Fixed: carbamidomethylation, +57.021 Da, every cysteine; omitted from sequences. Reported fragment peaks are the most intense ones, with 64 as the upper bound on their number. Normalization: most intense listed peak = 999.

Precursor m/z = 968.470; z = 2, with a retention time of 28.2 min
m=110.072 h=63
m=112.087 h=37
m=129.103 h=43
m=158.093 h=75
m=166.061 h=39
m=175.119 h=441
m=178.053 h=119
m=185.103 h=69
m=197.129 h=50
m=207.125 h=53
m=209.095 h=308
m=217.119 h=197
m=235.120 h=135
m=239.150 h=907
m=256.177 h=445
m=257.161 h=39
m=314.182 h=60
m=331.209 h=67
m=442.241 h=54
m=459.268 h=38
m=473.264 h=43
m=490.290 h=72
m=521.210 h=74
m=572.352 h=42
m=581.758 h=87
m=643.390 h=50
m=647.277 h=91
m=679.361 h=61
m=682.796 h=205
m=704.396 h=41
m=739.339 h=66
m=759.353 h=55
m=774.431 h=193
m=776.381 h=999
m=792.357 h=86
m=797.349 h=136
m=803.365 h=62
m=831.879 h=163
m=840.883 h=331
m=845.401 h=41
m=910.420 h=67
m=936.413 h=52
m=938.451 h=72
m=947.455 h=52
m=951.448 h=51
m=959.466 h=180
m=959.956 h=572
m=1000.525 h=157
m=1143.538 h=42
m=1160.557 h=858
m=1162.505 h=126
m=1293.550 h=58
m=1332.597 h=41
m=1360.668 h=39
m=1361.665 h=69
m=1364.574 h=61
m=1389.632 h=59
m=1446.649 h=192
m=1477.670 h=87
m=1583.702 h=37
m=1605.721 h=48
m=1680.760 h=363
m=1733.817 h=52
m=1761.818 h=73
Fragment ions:
| m/z | ion |
|---|---|
| 776.381 | b8 |
| 239.150 | b2-17 |
| 1160.557 | y10 |
| 959.956 | p-17(2+) |
| 256.177 | b2 |
| 175.119 | y1 |
| 1680.760 | y16 |
| 840.883 | y16(2+) |
| 682.796 | b13(2+) |
| 774.431 | y7 |
| 1446.649 | y14 |
| 959.466 | p-18(2+) |
| 831.879 | b16(2+) |
| 1000.525 | y9 |
| 235.120 | internal-PH |
| 1162.505 | b11 |
| 647.277 | b12(2+) |
| 1477.670 | b14 |
| 581.758 | b11(2+) |
| 792.357 | y15(2+) |
| 158.093 | y1-17 |
| 521.210 | internal-PHGGGD |
| 1761.818 | b17 |
| 490.290 | b4 |
| 331.209 | y3 |
| 910.420 | y17-17(2+) |
| 739.339 | b14(2+) |
| 110.072 | Imm-H |
| 803.365 | b15(2+) |
| 1364.574 | b13 |
| 314.182 | y3-17 |
| 1389.632 | y13 |
| 1293.550 | b12 |
| 759.353 | b8-17 |
| 442.241 | y4-17 |
| 207.125 | internal-PH-28 |
| 1733.817 | a17 |
| 936.413 | b9 |
| 643.390 | y6 |
| 1605.721 | b15 |
| 473.264 | b4-17 |
| 572.352 | y5 |
| 1143.538 | y10-17 |
| 1332.597 | y12 |
| 257.161 | y2-17 |
| 459.268 | y4 |
| 1583.702 | y15 |
| 112.087 | Imm-R-17 |
Proposed sequence: VRPHGGGDCPEMALQGVR [near certain, 99%]
Modified residues: only the fixed ones; Intensity explained: 85%; Bonds covered: 14 of 17; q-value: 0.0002

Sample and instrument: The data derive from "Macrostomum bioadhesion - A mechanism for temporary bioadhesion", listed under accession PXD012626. Taxon: Macrostomum lignano. Footprint, tail tissue or PNA pull-down proteins reduced (DTT), alkylated (iodoacetamide), digested with trypsin, chymotrypsin, V8, LysC or LysN, ZipTip C18 cleanup; nano-HPLC C18 column coupled to Q Exactive. Digestion: trypsin. Acquisition: HCD on Q Exactive.